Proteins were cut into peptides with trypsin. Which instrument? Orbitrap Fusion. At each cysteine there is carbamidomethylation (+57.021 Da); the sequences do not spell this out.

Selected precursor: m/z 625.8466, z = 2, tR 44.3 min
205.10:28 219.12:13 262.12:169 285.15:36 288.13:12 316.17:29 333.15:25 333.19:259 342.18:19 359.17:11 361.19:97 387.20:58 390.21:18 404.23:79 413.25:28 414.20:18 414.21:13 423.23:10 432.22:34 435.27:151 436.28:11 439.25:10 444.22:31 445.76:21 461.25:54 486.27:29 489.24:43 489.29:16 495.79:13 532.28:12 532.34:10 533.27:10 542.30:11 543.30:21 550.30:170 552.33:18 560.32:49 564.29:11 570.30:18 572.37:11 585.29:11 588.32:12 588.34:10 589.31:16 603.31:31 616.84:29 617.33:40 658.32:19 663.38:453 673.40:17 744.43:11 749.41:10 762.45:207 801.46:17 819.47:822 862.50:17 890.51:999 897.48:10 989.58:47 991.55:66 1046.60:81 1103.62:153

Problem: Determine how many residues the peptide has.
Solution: Residue count: 12.

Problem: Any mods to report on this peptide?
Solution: No modifications to list.

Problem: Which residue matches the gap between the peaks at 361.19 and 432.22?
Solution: For a gap of 71.03, the match is alanine (A), with residue mass 71.04.

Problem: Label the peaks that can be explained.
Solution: y8 890.51, y7 819.47, y5 663.38, a4 333.19, y6 762.45, y4 550.30, b3 262.12, y11 1103.62, y3 435.27, b4 361.19, y10 1046.60, a6 461.25, a7 560.32, y9 989.58, b6 489.24, parent-NH3^2 617.33, int(GGVA) 285.15, b5 432.22, parent-H2O^2 616.84, b2 205.10, y8^2 445.76, y11-H2O^2 543.30, b7-H2O 570.30, y7-H2O 801.46, b5-H2O 414.21, b7 588.32, y6-H2O 744.43, y4-NH3 533.27

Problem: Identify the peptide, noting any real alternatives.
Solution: FGGVAGVLDFLR, probability 0.99

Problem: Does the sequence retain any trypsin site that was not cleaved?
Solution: None present.

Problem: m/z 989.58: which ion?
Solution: For m/z 989.58, the assignment is y9: the last 9 residues (VAGVLDFLR), charge 1+.

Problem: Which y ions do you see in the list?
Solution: y3, y4, y5, y6, y7, y8, y9, y10 and y11.